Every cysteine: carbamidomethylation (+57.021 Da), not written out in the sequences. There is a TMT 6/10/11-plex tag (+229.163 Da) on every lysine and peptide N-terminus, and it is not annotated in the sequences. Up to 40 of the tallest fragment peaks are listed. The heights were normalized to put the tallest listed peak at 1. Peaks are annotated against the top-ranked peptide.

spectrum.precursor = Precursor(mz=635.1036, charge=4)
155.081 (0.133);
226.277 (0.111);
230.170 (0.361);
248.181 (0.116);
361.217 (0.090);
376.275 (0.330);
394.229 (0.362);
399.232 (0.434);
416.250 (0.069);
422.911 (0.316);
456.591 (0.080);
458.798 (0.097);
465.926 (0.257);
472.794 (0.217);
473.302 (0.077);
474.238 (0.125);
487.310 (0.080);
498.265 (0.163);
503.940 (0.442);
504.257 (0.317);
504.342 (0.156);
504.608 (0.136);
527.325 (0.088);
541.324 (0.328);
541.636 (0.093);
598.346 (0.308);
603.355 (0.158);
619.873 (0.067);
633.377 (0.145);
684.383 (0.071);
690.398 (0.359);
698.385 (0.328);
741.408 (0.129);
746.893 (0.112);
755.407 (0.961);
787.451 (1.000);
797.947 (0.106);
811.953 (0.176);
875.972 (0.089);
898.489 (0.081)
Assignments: PG internal at 155.081, cleaved tag at 230.170, b5^3 at 361.217, y1 at 376.275, y5^2 at 394.229, b6^3 at 399.232, b3^2 at 416.250, b7^3 at 422.911, b8^3 at 465.926, b4^2 at 472.794, b2 at 474.238, y2-NH3 at 487.310, b9^3 at 503.940, b5^2 at 541.324, b10^3 at 541.636, b6^2 at 598.346, y3 at 633.377, y4 at 690.398, b8^2 at 698.385, b9-NH3^2 at 746.893, b9^2 at 755.407, y5 at 787.451, b10^2 at 811.953, b11^2 at 875.972, y6-NH3 at 898.489
Sequence: EDKIHNAENIQPGEQK
How sure: 99%
Modifications: only the fixed ones
Chemical formula: C101[13C]12H184N27[15N]3O35
Calculated monoisotopic mass: 2536.3854 Da
Precursor mass error: -0.0 ppm
Cleavages seen: 13 of 15
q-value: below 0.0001
From protein: Eukaryotic translation initiation factor 4 gamma 1 (EIF4G1, Q04637)
Location: 578-593
Organism: Homo sapiens
Measured neutral mass: 2536.385 Da

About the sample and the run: The material is from Homo sapiens. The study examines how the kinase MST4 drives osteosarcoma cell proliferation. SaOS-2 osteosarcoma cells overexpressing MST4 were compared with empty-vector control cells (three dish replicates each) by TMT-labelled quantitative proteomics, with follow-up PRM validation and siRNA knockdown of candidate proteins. The sample: strain: SaOS-2; material: osteosarcoma cells; tmt mix: MST4 overexpression and empty vector control, three replicates each. The proteins were cleaved with trypsin. Precursors were fragmented using HCD; instrument: Orbitrap Fusion.